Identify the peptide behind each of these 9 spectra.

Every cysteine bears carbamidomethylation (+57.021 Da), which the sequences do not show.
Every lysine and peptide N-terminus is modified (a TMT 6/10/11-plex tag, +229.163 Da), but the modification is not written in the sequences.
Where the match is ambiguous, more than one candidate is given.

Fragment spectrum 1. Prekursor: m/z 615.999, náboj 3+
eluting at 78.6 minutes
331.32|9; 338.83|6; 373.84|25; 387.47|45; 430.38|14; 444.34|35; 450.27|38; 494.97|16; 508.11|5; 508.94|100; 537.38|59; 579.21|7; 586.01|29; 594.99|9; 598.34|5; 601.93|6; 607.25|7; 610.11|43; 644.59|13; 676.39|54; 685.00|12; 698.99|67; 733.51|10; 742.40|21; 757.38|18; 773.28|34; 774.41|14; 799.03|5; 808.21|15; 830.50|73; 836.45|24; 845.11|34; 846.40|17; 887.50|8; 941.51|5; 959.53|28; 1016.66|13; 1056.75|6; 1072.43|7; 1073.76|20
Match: RFQILEGPPESMGR
Match probability: 99%
Bond coverage: 11 of 13; Residues the ladder does not order: R1-Q3
Peak assignments: 331.32 b3++, 338.83 y6++, 387.47 y7++, 444.34 b5++, 450.27 y4, 508.94 b6++, 579.21 y5, 586.01 b8++, 610.11 prec-H2O+++, 676.39 y6, 698.99 b10++, 733.51 b11-H2O++, 742.40 b11++, 757.38 b4-NH3, 773.28 y7, 799.03 b12-H2O++, 808.21 b12++, 830.50 y8, 836.45 b13++, 887.50 b5, 941.51 y9-H2O, 959.53 y9, 1016.66 b6, 1056.75 b7-NH3, 1072.43 y10, 1073.76 b7

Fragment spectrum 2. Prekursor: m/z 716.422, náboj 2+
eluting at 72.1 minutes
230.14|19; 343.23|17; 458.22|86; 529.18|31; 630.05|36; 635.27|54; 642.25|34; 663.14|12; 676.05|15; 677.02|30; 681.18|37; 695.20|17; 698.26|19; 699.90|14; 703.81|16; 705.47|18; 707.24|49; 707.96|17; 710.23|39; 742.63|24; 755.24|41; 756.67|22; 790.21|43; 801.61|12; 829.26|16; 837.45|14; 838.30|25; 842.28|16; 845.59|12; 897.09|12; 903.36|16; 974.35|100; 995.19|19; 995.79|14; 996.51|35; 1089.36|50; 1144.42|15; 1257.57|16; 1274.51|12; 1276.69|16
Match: IDAILSSSQIR
Match probability: 99%
Bond coverage: 8 of 10; Residues the ladder does not order: S7-Q9
Peak assignments: 343.23 b1, 458.22 b2, 529.18 b3, 642.25 b4, 677.02 y6, 707.24 prec-H2O++, 755.24 b5, 790.21 y7, 842.28 b6, 903.36 y8, 974.35 y9, 1089.36 y10, 1144.42 b9, 1257.57 b10

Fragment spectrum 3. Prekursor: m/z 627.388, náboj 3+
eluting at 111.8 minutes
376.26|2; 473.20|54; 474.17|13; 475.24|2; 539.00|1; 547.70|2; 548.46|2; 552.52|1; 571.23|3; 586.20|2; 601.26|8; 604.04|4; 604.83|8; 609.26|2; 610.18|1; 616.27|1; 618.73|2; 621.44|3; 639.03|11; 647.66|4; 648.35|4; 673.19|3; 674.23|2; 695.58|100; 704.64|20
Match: ELVPPDTLLSLPK
Match probability: 99%
Bond coverage: 4 of 12; Residues the ladder does not order: E1-V3, P4-L8, S10-L11, P12-K13
Peak assignments: 473.20 y2, 474.17 y2 iso1, 547.70 b8++, 571.23 b3, 604.83 b9++, 621.44 prec-H2O+++, 639.03 b10-H2O++, 673.19 y4, 674.23 y4 iso1, 695.58 b11-H2O++, 704.64 b11++ or y11++

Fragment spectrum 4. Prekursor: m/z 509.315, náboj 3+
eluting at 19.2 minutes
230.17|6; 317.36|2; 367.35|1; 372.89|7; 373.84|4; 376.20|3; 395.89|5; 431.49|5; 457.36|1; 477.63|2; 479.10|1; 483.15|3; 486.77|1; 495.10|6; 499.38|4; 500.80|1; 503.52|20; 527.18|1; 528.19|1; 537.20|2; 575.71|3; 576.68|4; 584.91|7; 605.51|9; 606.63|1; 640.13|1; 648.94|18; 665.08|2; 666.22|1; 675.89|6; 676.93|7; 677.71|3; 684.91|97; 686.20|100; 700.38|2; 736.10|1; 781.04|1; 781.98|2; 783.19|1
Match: SGYQAGKK
Match probability: 90%
Bond coverage: 4 of 7; Residues the ladder does not order: G2-Q4, G6-K7
Peak assignments: 376.20 y1, 395.89 y3++, 431.49 y4++, 503.52 prec-H2O+++, 575.71 b7++, 605.51 y7++

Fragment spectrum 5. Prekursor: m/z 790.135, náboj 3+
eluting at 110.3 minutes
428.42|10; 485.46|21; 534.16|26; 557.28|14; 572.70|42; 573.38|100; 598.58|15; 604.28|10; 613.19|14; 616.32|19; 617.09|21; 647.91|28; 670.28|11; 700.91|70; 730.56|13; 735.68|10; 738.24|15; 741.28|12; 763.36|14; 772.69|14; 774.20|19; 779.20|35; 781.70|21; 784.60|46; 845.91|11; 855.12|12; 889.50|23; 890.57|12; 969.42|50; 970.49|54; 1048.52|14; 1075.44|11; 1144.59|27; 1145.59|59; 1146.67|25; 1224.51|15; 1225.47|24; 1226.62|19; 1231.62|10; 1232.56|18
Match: DIVINANPASPPLSLLVLHR
Match probability: 90%
Bond coverage: 5 of 19; Residues the ladder does not order: D1-V3, N5-N7, P8-A9, P11-R20
Peak assignments: 557.28 b3, 572.70 y10++, 613.19 b10++, 616.32 y11++, 670.28 b4, 700.91 y13++ or b12-H2O++, 969.42 b7, 1048.52 b8-H2O, 1144.59 y10, 1224.51 b10, 1231.62 y11

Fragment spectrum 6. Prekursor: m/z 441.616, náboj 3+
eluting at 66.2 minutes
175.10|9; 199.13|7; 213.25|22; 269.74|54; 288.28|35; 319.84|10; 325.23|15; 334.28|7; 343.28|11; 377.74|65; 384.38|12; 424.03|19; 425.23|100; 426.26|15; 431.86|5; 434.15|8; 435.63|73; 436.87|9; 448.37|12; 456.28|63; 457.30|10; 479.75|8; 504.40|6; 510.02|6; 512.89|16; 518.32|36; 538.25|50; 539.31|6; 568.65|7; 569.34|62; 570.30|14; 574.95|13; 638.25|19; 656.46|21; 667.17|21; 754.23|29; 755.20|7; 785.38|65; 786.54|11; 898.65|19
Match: LLISELHLR
Match probability: 99%
Bond coverage: 8 of 8; Residues the ladder does not order: none
Peak assignments: 175.10 y1, 213.25 y3++, 269.74 y4++, 288.28 y2, 319.84 b4-H2O++, 325.23 y5-H2O++, 334.28 y5++, 343.28 b1, 377.74 y6++, 384.38 b5-H2O++, 425.23 y3, 426.26 y3 iso1, 434.15 y7++, 435.63 prec-H2O+++, 456.28 b2, 457.30 b2 iso1, 518.32 b7++, 538.25 y4, 539.31 y4 iso1, 569.34 b3, 570.30 b3 iso1, 574.95 b8++, 656.46 b4, 667.17 y5, 754.23 y6, 755.20 y6 iso1, 785.38 b5, 786.54 b5 iso1, 898.65 b6

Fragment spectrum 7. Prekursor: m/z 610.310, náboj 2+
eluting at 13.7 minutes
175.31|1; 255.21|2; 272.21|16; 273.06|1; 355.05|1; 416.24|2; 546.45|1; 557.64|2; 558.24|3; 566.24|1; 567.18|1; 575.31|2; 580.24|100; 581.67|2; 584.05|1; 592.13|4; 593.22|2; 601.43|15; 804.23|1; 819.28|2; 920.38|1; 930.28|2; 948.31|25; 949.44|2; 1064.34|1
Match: GEAASSSEPR
Match probability: 99%
Bond coverage: 1 of 9; Residues the ladder does not order: G1-E8, P9-R10
Peak assignments: 272.21 y2, 601.43 prec-H2O++, 930.28 b8-H2O, 948.31 b8, 949.44 b8 iso1

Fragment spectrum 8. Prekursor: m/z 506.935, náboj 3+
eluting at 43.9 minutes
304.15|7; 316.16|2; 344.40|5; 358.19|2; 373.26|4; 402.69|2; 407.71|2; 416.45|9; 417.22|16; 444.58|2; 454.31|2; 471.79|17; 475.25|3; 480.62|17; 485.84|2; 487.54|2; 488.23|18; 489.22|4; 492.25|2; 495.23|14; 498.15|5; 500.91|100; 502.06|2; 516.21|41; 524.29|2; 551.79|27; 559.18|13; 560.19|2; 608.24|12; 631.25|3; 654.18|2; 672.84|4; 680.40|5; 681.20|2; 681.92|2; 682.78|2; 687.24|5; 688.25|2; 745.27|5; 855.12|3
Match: QLCGGSQAAIER
Match probability: 99%
Bond coverage: 9 of 11; Residues the ladder does not order: L2-C3
Peak assignments: 304.15 y2, 358.19 b1, 416.45 y8++ or b6++, 417.22 y3, 471.79 b7-H2O++, 480.62 b7++, 488.23 y4, 489.22 y4 iso1, 500.91 prec-H2O+++, 516.21 b8++, 551.79 b9++, 559.18 y5, 560.19 y5 iso1, 608.24 b10++, 631.25 b3, 672.84 b11++, 687.24 y6, 745.27 b5

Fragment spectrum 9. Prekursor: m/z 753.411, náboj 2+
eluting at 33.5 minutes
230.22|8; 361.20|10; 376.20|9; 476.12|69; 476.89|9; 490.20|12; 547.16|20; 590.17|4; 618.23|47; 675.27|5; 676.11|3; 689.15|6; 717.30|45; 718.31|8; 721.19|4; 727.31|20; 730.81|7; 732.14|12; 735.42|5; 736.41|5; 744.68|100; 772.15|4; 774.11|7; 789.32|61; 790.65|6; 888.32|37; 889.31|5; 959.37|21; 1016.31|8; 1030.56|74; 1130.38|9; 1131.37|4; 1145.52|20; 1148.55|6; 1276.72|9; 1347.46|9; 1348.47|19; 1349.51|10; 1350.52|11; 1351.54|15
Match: MDAAVGNQNK
Match probability: 99%
Bond coverage: 7 of 9; Residues the ladder does not order: A4-V5, N7-Q8
Peak assignments: 361.20 b1, 376.20 y1, 476.12 b2, 490.20 y2, 547.16 b3, 590.17 a4, 618.23 y3 or b4, 717.30 b5, 718.31 b5 iso1, 732.14 y4, 744.68 prec-H2O++, 789.32 y5, 888.32 y6 or b7, 959.37 y7, 1016.31 b8, 1030.56 y8, 1130.38 b9, 1131.37 b9 iso1, 1145.52 y9

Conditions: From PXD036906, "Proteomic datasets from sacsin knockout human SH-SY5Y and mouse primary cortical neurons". The sample under study is from Mus musculus. Proteins were digested with trypsin. Fragmentation was done with CID. Fragments were measured at unit resolution, so match them within 0.5 m/z.